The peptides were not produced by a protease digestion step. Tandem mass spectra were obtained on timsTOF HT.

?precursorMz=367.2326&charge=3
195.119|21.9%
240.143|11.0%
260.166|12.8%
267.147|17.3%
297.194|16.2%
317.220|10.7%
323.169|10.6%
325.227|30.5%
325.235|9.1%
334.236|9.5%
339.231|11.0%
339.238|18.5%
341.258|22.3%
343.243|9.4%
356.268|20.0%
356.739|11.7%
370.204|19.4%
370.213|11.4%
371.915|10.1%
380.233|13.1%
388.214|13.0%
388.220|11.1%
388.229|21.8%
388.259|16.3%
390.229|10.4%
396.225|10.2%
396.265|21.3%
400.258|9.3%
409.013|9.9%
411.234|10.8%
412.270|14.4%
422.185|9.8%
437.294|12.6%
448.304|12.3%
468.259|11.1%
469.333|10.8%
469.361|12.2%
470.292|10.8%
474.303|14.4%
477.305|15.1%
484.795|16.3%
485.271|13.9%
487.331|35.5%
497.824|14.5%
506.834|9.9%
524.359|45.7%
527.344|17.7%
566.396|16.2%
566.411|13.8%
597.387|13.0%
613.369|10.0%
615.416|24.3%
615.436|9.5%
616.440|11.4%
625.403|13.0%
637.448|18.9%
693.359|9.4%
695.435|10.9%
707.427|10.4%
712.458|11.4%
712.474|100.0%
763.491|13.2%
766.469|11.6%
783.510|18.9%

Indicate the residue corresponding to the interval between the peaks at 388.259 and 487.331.
gap=99.072; residue=valine (V); residue mass=99.068

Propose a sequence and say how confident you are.
STKAPKVKLQ
Certainty: very strong, 99%

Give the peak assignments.
297.19  int(KAP)
325.23  int(PKV)
341.26  int(VKL)
356.27  int(KVK)
356.74  y6^2
370.21  b4-18
388.22  b4
388.26  y3
470.29  y4-17
477.31  b9^2
485.27  b5
487.33  y4
497.82  y9-18^2
506.83  y9^2
613.37  b6
615.42  y5
695.44  y6-17
712.47  y6
766.47  y7-17
783.51  y7